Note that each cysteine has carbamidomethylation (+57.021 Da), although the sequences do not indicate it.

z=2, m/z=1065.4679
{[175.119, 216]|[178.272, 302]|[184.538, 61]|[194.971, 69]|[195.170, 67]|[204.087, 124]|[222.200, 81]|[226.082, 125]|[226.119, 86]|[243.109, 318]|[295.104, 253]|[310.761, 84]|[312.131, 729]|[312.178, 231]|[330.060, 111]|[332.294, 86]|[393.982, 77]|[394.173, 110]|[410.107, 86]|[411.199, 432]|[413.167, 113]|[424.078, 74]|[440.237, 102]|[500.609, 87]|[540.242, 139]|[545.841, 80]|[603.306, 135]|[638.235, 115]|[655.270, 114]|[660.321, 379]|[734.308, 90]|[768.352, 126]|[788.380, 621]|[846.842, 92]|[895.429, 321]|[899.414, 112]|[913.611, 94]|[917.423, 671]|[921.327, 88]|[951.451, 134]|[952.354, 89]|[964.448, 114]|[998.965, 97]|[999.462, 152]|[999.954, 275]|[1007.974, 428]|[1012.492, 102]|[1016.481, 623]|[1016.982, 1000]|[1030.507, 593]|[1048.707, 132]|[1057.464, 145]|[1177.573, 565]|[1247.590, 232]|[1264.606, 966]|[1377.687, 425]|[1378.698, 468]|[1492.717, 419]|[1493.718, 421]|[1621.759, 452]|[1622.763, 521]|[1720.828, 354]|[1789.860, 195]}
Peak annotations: 1016.98: parent-H3PO4^2 isotope; 1264.61: y10; 312.13: b3-H3PO4; 917.42: y7; 1016.48: parent-H3PO4^2; 788.38: y6; 1030.51: y8; 1177.57: y9; 1622.76: y13 isotope; 1378.70: y11 isotope; 1621.76: y13; 411.20: b4-H3PO4; 1377.69: y11; 1493.72: y12 isotope; 1492.72: y12; 660.32: y5; 1720.83: y14; 895.43: y15-H3PO4^2; 243.11: b2; 1247.59: y10-NH3; 312.18: y2; 175.12: y1; 1789.86: y15-H3PO4; 540.24: b5-H3PO4; 603.31: y4; 768.35: b7-H3PO4; 226.08: b2-NH3; 655.27: b6-H3PO4; 899.41: y7-H2O; 1012.49: y8-H2O; 440.24: y3; 410.11: b3
Best match: NQS(ph)VEDLSFLEQGYQHR - 0.99
Modifications: phosphorylation on S3
Molecular formula: C88H133N26O34P
Intensity explained: 76%
Neutral mass: 2128.921 Da

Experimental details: Species in the dataset: Saccharomyces cerevisiae and Homo sapiens. Experimental condition: extract: phosphopeptides (Fe(III)-IMAC enrichment). Analysis was carried out on Orbitrap Fusion Lumos.